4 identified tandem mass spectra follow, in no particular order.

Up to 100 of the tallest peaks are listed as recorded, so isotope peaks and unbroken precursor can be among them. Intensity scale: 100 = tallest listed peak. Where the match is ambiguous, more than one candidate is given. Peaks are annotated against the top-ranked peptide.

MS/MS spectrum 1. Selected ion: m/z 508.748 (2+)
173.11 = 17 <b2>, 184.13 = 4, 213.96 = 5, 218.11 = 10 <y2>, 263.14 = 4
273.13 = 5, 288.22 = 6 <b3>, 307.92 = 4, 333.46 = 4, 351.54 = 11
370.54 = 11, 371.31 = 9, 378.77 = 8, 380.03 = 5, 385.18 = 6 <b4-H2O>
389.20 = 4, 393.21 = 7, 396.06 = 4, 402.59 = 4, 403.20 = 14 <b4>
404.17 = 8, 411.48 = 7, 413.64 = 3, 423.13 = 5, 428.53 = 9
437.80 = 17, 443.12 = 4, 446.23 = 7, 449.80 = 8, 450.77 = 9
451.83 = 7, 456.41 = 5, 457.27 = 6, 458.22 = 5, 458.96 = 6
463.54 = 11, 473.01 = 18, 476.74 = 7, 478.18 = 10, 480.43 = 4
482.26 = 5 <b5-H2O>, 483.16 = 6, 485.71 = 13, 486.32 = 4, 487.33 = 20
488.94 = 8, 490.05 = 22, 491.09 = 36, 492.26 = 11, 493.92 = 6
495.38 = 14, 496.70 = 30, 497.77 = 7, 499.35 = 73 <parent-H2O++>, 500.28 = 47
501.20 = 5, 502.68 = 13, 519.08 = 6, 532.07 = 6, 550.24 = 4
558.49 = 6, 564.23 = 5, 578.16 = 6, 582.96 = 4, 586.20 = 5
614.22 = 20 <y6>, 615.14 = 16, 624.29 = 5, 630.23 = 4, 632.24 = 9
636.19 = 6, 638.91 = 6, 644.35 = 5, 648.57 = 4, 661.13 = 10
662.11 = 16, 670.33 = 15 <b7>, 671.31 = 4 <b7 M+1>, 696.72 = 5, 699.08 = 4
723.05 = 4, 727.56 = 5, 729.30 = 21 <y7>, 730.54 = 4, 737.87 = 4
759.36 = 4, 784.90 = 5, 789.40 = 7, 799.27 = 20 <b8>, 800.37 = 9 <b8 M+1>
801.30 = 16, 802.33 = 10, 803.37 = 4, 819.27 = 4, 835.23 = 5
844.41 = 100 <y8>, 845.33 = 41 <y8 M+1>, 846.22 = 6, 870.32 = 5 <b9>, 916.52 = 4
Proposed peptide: TADDPIGEAK
Confidence in the match: 99%
PTMs: none; Protein's organism: Ceratopteris richardii; Precursor neutral mass: 1015.481 Da

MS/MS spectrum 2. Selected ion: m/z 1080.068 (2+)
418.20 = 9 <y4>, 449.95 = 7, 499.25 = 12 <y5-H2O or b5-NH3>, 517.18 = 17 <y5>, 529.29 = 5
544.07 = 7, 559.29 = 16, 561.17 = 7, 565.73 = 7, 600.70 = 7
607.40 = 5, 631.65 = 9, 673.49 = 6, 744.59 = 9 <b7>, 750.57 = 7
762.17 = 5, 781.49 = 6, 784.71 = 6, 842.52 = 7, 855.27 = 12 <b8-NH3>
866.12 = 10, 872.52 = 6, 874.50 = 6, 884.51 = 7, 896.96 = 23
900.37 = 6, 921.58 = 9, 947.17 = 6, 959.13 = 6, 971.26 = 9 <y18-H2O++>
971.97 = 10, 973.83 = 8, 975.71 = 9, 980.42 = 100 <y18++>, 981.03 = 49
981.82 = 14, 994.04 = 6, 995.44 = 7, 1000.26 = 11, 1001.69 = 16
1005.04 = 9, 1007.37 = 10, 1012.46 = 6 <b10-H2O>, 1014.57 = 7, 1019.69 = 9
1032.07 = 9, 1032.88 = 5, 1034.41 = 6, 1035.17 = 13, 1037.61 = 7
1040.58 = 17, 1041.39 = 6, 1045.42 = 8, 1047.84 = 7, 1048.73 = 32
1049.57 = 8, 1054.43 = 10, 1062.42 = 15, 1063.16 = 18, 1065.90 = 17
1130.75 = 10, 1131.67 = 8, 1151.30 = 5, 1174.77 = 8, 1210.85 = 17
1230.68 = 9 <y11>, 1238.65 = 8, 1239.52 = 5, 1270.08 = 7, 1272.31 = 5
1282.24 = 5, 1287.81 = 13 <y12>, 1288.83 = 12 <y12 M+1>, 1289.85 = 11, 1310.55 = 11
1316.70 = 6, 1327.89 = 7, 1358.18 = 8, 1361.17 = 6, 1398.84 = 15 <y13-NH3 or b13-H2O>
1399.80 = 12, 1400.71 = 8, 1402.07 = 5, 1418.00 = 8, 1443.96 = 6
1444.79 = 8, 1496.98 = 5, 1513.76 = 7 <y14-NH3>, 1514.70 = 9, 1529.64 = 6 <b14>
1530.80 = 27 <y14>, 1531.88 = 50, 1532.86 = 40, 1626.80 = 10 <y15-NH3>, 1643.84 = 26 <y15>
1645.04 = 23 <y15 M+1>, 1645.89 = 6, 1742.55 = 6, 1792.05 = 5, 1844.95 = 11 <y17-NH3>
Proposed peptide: EAPAFIDQGTEQEILVTGIK
Confidence in the match: 99%
PTMs: none; Precursor neutral mass: 2158.121 Da

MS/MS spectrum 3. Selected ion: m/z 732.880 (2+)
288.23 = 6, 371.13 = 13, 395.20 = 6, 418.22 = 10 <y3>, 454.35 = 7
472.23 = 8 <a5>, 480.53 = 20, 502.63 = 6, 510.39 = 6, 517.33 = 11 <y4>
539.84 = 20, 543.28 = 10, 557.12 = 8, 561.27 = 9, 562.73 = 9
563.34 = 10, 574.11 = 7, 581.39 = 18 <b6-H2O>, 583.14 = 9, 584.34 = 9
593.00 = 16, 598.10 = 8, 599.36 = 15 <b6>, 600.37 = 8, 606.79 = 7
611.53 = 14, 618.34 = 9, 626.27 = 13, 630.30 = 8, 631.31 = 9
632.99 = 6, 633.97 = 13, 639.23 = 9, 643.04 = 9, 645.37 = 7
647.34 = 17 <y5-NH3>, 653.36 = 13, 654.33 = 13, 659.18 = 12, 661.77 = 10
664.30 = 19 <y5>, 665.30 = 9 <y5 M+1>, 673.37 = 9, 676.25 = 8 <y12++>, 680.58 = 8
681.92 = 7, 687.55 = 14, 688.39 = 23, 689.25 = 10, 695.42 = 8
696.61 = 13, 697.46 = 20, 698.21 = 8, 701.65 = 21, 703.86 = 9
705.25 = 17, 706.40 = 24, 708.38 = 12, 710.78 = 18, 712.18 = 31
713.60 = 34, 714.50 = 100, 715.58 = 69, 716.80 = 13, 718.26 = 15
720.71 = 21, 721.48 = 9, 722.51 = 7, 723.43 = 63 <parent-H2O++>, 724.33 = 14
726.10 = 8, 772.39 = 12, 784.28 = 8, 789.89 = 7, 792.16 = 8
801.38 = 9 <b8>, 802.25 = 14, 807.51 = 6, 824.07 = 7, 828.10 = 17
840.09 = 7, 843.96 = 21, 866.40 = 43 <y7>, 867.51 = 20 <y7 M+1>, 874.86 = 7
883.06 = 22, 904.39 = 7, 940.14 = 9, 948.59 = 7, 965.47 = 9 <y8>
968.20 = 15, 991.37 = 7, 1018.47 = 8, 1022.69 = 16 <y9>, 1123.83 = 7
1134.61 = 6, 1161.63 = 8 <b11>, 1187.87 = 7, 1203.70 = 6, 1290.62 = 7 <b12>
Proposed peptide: LDLTGVMAFVNER
Confidence in the match: 99%
PTMs: none; Protein's organism: Ceratopteris richardii; Precursor neutral mass: 1463.745 Da

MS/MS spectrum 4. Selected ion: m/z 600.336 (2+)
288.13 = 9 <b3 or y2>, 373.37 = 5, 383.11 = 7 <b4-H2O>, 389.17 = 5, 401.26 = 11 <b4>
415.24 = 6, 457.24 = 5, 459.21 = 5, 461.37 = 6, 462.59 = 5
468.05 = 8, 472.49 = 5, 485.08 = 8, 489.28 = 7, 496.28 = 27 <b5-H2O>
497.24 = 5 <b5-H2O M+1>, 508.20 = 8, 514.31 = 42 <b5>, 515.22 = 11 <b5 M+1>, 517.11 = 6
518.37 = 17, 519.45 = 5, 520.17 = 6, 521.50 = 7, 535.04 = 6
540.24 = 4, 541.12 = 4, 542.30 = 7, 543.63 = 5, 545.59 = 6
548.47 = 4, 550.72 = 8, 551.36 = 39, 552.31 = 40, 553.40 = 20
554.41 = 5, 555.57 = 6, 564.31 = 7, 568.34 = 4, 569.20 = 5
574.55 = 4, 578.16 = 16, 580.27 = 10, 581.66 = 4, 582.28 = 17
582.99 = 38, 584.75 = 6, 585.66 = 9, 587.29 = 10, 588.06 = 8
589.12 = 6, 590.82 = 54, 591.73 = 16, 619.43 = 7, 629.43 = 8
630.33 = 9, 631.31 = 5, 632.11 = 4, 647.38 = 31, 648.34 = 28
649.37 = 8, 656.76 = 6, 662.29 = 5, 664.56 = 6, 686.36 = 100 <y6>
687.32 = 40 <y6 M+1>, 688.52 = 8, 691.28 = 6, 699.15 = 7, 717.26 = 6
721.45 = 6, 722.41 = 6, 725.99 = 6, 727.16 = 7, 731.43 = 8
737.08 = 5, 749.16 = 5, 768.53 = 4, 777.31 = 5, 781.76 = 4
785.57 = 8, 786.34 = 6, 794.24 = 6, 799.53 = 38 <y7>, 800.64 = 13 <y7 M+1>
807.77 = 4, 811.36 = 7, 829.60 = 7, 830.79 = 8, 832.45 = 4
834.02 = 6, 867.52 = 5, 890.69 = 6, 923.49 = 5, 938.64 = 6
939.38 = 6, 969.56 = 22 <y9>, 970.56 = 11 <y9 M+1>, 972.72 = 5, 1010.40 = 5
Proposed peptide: TEGLLPSDVIR
Confidence in the match: 98%
PTMs: none; Precursor neutral mass: 1198.657 Da

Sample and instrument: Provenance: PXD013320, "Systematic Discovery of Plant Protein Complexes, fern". The sample was sourced from Ceratopteris richardii. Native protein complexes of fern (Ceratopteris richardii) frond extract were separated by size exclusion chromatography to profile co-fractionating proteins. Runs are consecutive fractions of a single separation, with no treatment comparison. Digestion was done with trypsin. The experiment used Orbitrap Fusion as its mass spectrometer. Fragment masses are of low resolution, good to about 0.5 m/z.